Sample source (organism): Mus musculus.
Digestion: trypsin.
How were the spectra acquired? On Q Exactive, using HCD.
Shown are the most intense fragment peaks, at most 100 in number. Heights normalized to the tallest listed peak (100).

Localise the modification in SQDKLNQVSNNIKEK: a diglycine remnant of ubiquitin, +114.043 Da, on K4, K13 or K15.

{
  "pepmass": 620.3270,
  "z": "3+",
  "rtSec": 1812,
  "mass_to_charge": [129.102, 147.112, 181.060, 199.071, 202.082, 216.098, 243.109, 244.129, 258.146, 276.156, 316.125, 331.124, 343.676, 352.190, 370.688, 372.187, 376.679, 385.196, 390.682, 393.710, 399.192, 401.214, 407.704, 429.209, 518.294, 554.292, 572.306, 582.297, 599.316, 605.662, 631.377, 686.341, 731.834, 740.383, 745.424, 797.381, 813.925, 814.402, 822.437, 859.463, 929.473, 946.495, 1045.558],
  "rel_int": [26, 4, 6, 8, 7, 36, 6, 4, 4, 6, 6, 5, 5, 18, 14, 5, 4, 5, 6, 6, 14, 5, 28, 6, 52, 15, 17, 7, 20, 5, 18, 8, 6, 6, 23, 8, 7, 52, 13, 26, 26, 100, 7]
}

The site that agrees with y1+ at 147.112 and y2+ at 276.156 is K13 and not K15. Supporting ion data: y3+ at 518.294, b7+ at 814.402 and y7+ at 946.495. Fit: K13, not K4. The modification sits at K13, so the peptide is SQDKLNQVSNNIK[GG]EK.

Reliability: almost certain
Peak identities: y1-H2O+ at 129.102 | y1+ at 147.112 | b2-NH3+ at 199.071 | SN internal at 202.082 | b2+ at 216.098 | NQ internal at 243.109 | DK internal at 244.129 | y2-H2O+ at 258.146 | y2+ at 276.156 | SNN internal at 316.125 | b3+ at 331.124 | b6++ at 343.676 | K[GG]E internal at 372.187 | b7-NH3++ at 399.192 | b7++ at 407.704 | NQVS internal at 429.209 | y3+ at 518.294 | b5-H2O+ at 554.292 | b5+ at 572.306 | NIK[GG]E internal at 599.316 | y4+ at 631.377 | b6+ at 686.341 | y5+ at 745.424 | b7-NH3+ at 797.381 | y13-NH3++ at 813.925 | b7+ at 814.402 | y13++ at 822.437 | y6+ at 859.463 | y7-NH3+ at 929.473 | y7+ at 946.495 | y8+ at 1045.558